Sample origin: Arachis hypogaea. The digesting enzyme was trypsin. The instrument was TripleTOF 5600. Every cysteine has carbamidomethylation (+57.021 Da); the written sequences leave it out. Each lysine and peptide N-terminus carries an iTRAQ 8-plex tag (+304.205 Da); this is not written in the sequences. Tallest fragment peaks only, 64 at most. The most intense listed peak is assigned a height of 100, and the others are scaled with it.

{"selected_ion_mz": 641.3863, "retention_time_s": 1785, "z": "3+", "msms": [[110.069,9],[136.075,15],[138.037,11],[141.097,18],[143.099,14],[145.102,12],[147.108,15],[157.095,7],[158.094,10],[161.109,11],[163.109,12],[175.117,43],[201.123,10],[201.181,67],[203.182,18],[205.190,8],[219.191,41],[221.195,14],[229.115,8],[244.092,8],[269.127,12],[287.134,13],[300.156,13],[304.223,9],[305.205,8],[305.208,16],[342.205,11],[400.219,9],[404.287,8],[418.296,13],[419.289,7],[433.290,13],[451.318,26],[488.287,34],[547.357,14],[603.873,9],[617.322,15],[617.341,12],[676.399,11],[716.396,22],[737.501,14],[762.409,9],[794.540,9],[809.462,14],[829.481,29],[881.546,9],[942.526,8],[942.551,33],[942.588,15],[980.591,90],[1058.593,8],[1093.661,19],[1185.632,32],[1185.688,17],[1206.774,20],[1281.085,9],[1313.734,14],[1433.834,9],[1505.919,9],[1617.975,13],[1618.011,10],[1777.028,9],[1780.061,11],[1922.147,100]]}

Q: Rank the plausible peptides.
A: KGADILVEALER (confidence 0.99)

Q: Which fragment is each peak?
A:
y1+	175.117
y4+	488.287
y5+	617.322
y6+	716.396
y7+	829.481
y8+	942.551
y11+	1185.632
b1+	737.501
b2+	794.540
b3++	433.290
b4+	980.591
b5+	1093.661
b6+	1206.774
b9+	1505.919
y1-NH3+	158.094
y2-NH3+	287.134
y3-NH3+	400.219
y5-H2O++	300.156
p+	1922.147
int(GAD)	244.092

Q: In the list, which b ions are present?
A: b1, b2, b3, b4, b5, b6 and b9.

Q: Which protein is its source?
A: Acetolactate synthase (Ahy_A08g041222, A0A445C208), residues 93 to 104; the same sequence is also encoded elsewhere (other genes: 2).

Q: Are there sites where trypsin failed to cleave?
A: Yes: after K1 (1 in all).